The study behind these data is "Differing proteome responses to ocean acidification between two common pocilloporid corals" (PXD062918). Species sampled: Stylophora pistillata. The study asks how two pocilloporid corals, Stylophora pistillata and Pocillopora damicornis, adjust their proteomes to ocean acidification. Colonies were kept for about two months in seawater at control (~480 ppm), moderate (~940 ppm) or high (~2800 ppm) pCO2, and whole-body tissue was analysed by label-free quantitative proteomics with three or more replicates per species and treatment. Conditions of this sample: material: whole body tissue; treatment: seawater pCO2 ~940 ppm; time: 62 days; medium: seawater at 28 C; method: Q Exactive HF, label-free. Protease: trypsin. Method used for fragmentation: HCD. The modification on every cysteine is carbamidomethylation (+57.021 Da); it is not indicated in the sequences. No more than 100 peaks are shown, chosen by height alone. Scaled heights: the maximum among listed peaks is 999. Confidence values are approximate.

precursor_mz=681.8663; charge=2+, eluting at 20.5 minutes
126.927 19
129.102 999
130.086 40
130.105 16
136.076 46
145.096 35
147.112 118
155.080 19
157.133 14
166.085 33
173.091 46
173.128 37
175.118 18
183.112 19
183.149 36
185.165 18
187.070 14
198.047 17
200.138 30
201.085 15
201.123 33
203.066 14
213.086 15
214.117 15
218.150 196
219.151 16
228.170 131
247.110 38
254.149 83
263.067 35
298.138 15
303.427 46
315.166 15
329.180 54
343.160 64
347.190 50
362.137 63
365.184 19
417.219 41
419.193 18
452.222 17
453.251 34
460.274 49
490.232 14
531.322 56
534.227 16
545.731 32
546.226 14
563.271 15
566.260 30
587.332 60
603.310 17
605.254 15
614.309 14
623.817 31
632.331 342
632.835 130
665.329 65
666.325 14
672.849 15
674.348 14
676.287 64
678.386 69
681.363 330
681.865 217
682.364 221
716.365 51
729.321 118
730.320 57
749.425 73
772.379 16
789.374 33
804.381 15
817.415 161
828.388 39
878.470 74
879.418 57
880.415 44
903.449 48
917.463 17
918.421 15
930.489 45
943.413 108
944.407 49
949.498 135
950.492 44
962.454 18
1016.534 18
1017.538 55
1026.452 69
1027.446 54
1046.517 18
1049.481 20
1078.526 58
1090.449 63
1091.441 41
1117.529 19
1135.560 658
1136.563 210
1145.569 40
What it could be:
  VKGEAEAFAIEAK: almost certain
PTMs: none
Formula: C61H99N15O20
Monoisotopic mass: 1361.7191 Da
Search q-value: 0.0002
Protein match: Flotillin-1 (Flo-1, A0A2B4SGY9)
Position in protein: 320-332
Neutral mass: 1361.718 Da
Identified fragments:
| m/z | ion |
|---|---|
| 147.112 | y1+ |
| 218.150 | y2+ |
| 347.190 | y3+ |
| 460.274 | y4+ |
| 531.322 | y5+ |
| 678.386 | y6+ |
| 749.425 | y7+ |
| 878.470 | y8+ |
| 949.498 | y9+ |
| 1078.526 | y10+ |
| 1135.560 | y11+ |
| 632.331 | y12++ |
| 228.170 | b2+ |
| 614.309 | b6+ |
| 903.449 | b9+ |
| 452.222 | b9++ |
| 1016.534 | b10+ |
| 1145.569 | b11+ |
| 129.102 | y1-H2O+ |
| 130.086 | y1-NH3+ |
| 200.138 | y2-H2O+ |
| 201.123 | y2-NH3+ |
| 329.180 | y3-H2O+ |
| 1117.529 | y11-H2O+ |
| 623.817 | y12-NH3++ |
| 672.849 | precursor-H2O++ |
| 681.865 | precursor++ |
| 187.070 | int(GE) |
| 201.085 | int(EA) |
| 315.166 | int(KGE) |
| 130.105 | y1-H2O+ M+1 |
| 219.151 | y2+ M+1 |
| 632.835 | y12++ M+1 |
| 682.364 | precursor++ M+1 |
| 1136.563 | y11+ M+1 |
Another precursor seems to contribute: ATVM[Oxidation]DVYNSM[Oxidation]AK, charge 2, m/z 681.31; its peaks: b2+ 173.091, y3+ 365.184, b4+ 419.193, y5+ 566.260, y6+ 729.321, y7+ 828.388, y8+ 943.413, y9+ 1090.449